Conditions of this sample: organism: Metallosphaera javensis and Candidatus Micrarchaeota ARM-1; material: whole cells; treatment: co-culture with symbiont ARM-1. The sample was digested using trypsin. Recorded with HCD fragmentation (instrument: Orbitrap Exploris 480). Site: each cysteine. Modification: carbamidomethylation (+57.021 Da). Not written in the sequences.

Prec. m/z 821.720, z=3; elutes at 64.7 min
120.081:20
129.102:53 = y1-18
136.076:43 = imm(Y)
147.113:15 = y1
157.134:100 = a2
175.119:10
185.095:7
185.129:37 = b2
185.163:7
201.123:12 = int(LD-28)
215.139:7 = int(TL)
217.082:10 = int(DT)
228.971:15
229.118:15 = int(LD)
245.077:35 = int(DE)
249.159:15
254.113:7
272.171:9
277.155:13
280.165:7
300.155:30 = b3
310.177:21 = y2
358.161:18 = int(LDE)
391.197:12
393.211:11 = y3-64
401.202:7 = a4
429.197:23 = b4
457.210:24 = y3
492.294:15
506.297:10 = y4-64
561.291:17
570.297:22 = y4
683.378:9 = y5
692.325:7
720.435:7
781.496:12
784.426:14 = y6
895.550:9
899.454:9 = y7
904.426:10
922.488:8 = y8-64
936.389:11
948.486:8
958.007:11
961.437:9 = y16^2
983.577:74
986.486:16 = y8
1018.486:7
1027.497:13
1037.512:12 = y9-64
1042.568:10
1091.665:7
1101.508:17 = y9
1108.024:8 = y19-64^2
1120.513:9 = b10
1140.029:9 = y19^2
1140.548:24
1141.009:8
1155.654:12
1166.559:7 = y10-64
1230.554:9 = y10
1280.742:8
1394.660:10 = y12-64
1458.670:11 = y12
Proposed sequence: ALDEIDGYKDLEDSDTLLM[+15.9949]YK (confidence 99%)
Modifications: oxidation on M19
Formula: C107H167N23O41S
Matched intensity: 63%
Bonds covered: 16 of 20
Precursor neutral mass: 2462.138 Da